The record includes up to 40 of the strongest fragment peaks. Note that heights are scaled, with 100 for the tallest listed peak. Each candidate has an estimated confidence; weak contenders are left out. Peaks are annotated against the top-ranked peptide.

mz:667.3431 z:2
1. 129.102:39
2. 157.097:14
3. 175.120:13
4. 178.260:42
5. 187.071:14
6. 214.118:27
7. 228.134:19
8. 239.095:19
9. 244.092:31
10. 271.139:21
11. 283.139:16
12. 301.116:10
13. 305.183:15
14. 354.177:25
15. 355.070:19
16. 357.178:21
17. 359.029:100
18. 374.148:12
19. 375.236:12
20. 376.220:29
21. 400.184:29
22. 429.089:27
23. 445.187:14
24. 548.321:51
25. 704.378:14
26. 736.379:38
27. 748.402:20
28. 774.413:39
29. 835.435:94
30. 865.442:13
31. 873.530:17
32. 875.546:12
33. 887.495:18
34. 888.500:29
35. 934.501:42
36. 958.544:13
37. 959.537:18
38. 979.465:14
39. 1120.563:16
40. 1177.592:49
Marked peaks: a1 at 129.10, b1 at 157.10, b2 at 214.12, internal VAG at 228.13, internal GGE at 244.09, b3 at 271.14, y3 at 305.18, y4 at 376.22, b4 at 400.18, y7 at 748.40, y8 at 835.44, y9 at 934.50, y11 at 1120.56, y12 at 1177.59
Possible identities:
  [+43.0058]-LGGEVSC[+57.0215]LVAGTK	favoured
Measured neutral mass: 1332.672 Da

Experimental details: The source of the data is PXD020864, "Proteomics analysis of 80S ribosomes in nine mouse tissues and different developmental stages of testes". Sample origin: Mus musculus. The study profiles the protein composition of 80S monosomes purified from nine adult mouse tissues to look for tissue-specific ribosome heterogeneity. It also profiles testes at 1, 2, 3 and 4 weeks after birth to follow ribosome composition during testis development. Sample conditions: material: liver; time: adult; extract: 80S ribosome (monosome) proteins. The proteins were cleaved with trypsin. Fragmentation was carried out by HCD, with Orbitrap Fusion Lumos as the instrument.